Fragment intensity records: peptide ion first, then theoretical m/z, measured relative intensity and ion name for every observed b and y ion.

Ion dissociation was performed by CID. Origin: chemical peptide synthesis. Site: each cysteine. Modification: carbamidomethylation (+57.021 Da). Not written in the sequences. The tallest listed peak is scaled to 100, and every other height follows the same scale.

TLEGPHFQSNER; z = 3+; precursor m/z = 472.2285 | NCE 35
175.119 | 3 "y1+"
209.606 | 1 "y3++"
215.139 | 97 "b2+"
253.122 | 1 "y4++"
304.162 | 1 "y2+"
317.151 | 1 "y5++"
318.161 | 1 "b6++"
344.182 | 12 "b3+"
390.685 | 4 "y6++"
391.695 | 4 "b7++"
401.203 | 5 "b4+"
418.204 | 3 "y3+"
459.215 | 11 "y7++"
499.241 | 1 "b9++"
505.237 | 5 "y4+"
507.741 | 21 "y8++"
536.252 | 100 "y9++"
556.262 | 3 "b10++"
620.783 | 2 "b11++"
633.295 | 3 "y5+"
635.315 | 2 "b6+"
657.315 | 35 "y11++"
780.363 | 3 "y6+"
782.383 | 1 "b7+"
910.442 | 1 "b8+"
917.422 | 1 "y7+"
1014.475 | 1 "y8+"
1071.497 | 1 "y9+"
1111.517 | 1 "b10+"

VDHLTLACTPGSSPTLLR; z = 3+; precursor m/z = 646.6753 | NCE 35
201.147 | 1 "y3++"
215.103 | 1 "b2+"
233.126 | 1 "b4++"
251.671 | 1 "y4++"
288.203 | 2 "y2+"
300.197 | 4 "y5++"
340.192 | 1 "b6++"
343.713 | 1 "y6++"
352.162 | 1 "b3+"
375.711 | 1 "b7++"
387.229 | 1 "y7++"
401.287 | 1 "y3+"
415.740 | 1 "y8++"
455.726 | 14 "b8++"
464.267 | 1 "y9++"
502.335 | 2 "y4+"
506.250 | 27 "b9++"
514.790 | 21 "y10++"
554.776 | 3 "b10++"
566.293 | 2 "b5+"
583.287 | 4 "b11++"
594.806 | 4 "y11++"
599.388 | 32 "y5+"
626.803 | 15 "b12++"
630.324 | 7 "y12++"
679.377 | 6 "b6+"
686.420 | 15 "y6+"
686.866 | 15 "y13++"
718.846 | 1 "b14++"
737.390 | 3 "y14++"
750.414 | 11 "b7+"
769.369 | 1 "b15++"
773.452 | 10 "y7+"
830.473 | 13 "y8+"
862.462 | 1 "y16++"
910.445 | 18 "b8+"
919.975 | 1 "y17++"
927.526 | 100 "y9+"
1011.493 | 64 "b9+"
1028.573 | 6 "y10+"
1108.546 | 1 "b10+"
1165.567 | 1 "b11+"
1188.604 | 1 "y11+"
1252.599 | 1 "b12+"
1259.641 | 1 "y12+"
1339.631 | 1 "b13+"
1372.725 | 1 "y13+"

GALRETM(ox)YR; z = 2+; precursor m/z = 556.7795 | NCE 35
175.119 | 41 "y1+"
199.629 | 1 "b4++"
242.150 | 12 "b3+"
338.182 | 40 "y2+"
358.158 | 4 "y5++"
388.192 | 10 "b7++"
398.251 | 39 "b4+"
436.208 | 12 "y6++"
469.724 | 9 "b8++"
485.218 | 18 "y3+"
492.750 | 17 "y7++"
527.294 | 100 "b5+"
528.269 | 31 "y8++"
586.265 | 84 "y4+"
628.341 | 24 "b6+"
715.308 | 71 "y5+"
775.377 | 76 "b7+"
871.409 | 2 "y6+"
938.440 | 71 "b8+"
984.493 | 5 "y7+"

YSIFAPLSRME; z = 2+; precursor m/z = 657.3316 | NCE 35
251.103 | 2 "b2+"
279.101 | 2 "y2+"
318.163 | 1 "y5++"
364.187 | 3 "b3+"
366.689 | 1 "y6++"
402.208 | 5 "y7++"
435.202 | 5 "y3+"
475.742 | 1 "y8++"
511.255 | 6 "b4+"
518.285 | 4 "b9++"
522.234 | 5 "y4+"
532.284 | 7 "y9++"
575.800 | 1 "y10++"
582.292 | 12 "b5+"
583.805 | 8 "b10++"
635.318 | 2 "y5+"
679.345 | 2 "b6+"
732.371 | 100 "y6+"
792.429 | 2 "b7+"
803.408 | 29 "y7+"
879.461 | 2 "b8+"
950.476 | 24 "y8+"
1035.562 | 5 "b9+"
1063.560 | 4 "y9+"
1150.593 | 1 "y10+"
1166.603 | 2 "b10+"

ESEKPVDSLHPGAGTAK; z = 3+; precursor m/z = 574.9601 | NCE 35
217.082 | 1 "b2+"
218.150 | 1 "y2+"
224.132 | 1 "y5++"
252.642 | 1 "y6++"
286.140 | 1 "b5++"
301.169 | 10 "y7++"
319.198 | 1 "y3+"
346.124 | 1 "b3+"
369.698 | 15 "y8++"
376.219 | 1 "y4+"
393.187 | 1 "b7++"
426.240 | 3 "y9++"
447.256 | 1 "y5+"
469.756 | 51 "y10++"
474.219 | 3 "b4+"
493.245 | 1 "b9++"
504.278 | 7 "y6+"
527.270 | 4 "y11++"
561.775 | 35 "b10++"
571.272 | 1 "b5+"
601.330 | 100 "y7+"
610.301 | 1 "b11++"
625.330 | 60 "y13++"
670.341 | 1 "b6+"
674.331 | 2 "b13++"
689.378 | 8 "y14++"
702.841 | 1 "b14++"
738.389 | 9 "y8+"
753.899 | 4 "y15++"
785.368 | 12 "b7+"
788.884 | 10 "b16++"
851.473 | 1 "y9+"
872.400 | 4 "b8+"
938.505 | 1 "y10+"
985.484 | 12 "b9+"
1053.532 | 1 "y11+"
1122.543 | 1 "b10+"
1152.601 | 1 "y12+"
1249.654 | 1 "y13+"

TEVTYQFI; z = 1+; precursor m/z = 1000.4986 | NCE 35
279.170 | 1 "y2+"
330.166 | 5 "b3+"
407.229 | 11 "y3+"
431.214 | 4 "b4+"
570.292 | 10 "y4+"
594.277 | 15 "b5+"
671.340 | 19 "y5+"
722.336 | 48 "b6+"
770.408 | 20 "y6+"
869.404 | 100 "b7+"
899.451 | 1 "y7+"